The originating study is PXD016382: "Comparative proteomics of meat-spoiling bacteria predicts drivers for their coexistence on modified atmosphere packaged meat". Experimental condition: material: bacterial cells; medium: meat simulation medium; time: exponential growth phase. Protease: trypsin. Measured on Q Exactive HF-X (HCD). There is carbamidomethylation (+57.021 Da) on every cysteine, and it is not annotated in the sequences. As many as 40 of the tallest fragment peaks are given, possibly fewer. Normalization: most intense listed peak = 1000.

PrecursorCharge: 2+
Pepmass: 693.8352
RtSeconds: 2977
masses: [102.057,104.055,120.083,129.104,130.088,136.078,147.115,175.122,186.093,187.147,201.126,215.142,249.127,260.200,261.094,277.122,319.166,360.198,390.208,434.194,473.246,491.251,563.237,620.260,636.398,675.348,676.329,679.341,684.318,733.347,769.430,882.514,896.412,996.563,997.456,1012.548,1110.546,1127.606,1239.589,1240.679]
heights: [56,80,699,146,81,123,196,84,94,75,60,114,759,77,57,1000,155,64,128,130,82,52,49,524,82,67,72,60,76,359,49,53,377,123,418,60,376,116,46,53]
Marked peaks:
102.06 → E immonium
120.08 → F immonium
129.10 → y1-H2O
130.09 → y1-NH3
136.08 → Y immonium
147.12 → y1
187.15 → internal LT-CO
215.14 → internal LT
249.13 → a2
277.12 → b2
319.17 → y3
390.21 → b3
434.19 → y4
473.25 → b4-H2O
491.25 → b4
563.24 → y5
620.26 → y6
733.35 → y7
896.41 → y8
997.46 → y9
1110.55 → y10
1239.59 → y11
Rank 1: FELTYIGEDGDK
Assignment confidence: 0.99
Elemental formula: C62H91N13O23 | Theoretical neutral mass: 1385.6351 Da | Mass error: +15.0 ppm | Matched intensity: 82% | Cleavages seen: 10 of 11 | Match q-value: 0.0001 | Precursor neutral mass: 1385.656 Da | Residues the ladder does not order: G10-D11
Probably co-isolated: DRVIVEGINMIK (2+, m/z 693.90): y2 260.20, b7 769.43, b8 882.51, b9 996.56, b10 1127.61